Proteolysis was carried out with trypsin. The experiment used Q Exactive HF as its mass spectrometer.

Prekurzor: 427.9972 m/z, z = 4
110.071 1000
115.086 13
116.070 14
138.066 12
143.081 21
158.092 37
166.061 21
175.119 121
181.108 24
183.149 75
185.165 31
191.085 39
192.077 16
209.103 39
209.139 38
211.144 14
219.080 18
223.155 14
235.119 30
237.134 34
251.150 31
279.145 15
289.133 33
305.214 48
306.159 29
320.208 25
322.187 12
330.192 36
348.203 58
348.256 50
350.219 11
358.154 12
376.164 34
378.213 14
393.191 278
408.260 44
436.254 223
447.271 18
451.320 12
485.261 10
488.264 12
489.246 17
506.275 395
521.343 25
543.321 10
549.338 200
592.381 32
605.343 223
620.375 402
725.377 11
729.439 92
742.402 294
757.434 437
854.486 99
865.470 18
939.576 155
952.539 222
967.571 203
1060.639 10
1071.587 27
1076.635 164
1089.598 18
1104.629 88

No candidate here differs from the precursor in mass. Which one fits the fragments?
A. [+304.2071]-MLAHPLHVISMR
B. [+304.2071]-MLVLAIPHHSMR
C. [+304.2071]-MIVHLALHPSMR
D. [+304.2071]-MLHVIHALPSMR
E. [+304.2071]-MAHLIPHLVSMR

[+304.2071]-MLAHPLHVISMR, listed as A.

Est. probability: 99%
What each peak is: [(175.119, "y_1"), (306.159, "y_2"), (393.191, "y_3"), (506.275, "y_4"), (605.343, "y_5"), (742.402, "y_6"), (952.539, "y_8"), (1089.598, "y_9"), (436.254, "b_1"), (549.338, "b_2"), (620.375, "b_3"), (757.434, "b_4"), (854.486, "b_5"), (967.571, "b_6"), (1104.629, "b_7"), (158.092, "y_1-NH3"), (289.133, "y_2-NH3"), (376.164, "y_3-NH3"), (488.264, "y_4-H2O"), (489.246, "y_4-NH3"), (725.377, "y_6-NH3"), (1071.587, "y_9-H2O"), (408.260, "a_1"), (521.343, "a_2"), (592.381, "a_3"), (729.439, "a_4"), (939.576, "a_6"), (1076.635, "a_7"), (181.108, "internal-AH-CO"), (183.149, "internal-PL-CO"), (191.085, "internal-SM-CO"), (209.103, "internal-AH"), (209.139, "internal-HV-CO"), (211.144, "internal-PL"), (219.080, "internal-SM"), (223.155, "internal-LH-CO"), (235.119, "internal-HP"), (237.134, "internal-HV"), (251.150, "internal-LH"), (322.187, "internal-LAH"), (348.203, "internal-HPL"), (350.219, "internal-LHV"), (447.271, "internal-PLHV"), (485.261, "internal-HPLH"), (110.071, "immonium H"), (305.214, "tag ion")]